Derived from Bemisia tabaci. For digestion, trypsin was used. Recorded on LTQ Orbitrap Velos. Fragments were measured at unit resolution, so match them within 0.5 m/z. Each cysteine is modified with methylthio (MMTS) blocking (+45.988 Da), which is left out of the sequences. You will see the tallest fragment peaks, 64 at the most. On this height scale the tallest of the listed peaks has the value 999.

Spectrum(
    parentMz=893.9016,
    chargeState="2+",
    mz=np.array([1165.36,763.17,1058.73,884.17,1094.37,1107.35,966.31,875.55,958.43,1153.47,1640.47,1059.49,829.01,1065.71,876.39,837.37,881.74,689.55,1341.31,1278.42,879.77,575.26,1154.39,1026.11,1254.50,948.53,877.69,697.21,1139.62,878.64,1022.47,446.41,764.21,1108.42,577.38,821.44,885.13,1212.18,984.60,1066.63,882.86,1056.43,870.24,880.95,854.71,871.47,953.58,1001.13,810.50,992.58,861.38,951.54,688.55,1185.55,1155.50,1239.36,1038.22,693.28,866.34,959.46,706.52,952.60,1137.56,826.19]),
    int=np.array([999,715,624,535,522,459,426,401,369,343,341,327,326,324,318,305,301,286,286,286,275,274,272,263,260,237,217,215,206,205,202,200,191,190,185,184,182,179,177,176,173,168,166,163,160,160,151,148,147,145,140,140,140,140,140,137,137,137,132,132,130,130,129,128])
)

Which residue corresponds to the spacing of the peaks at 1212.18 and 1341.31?
With a residue mass of 129.04, glutamate (E) matches the gap of 129.13.

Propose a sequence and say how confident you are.
YSEELAQECLEWIK, secure

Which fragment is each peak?
y4 at 575.26, y6 at 837.37, y7 at 966.31, y8 at 1094.37, y9 at 1165.36, y10 at 1278.42, b6 at 693.28, b10 at 1212.18, b11 at 1341.31, b13 at 1640.47

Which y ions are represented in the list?
y4, y6, y7, y8, y9 and y10.

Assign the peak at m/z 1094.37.
m/z 1094.37 represents y8, namely the last 8 residues (QECLEWIK), charge 1+.

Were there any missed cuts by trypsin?
None.

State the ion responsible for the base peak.
Assignment for m/z 1165.36: y9, i.e. the last 9 residues (AQECLEWIK), charge 1+.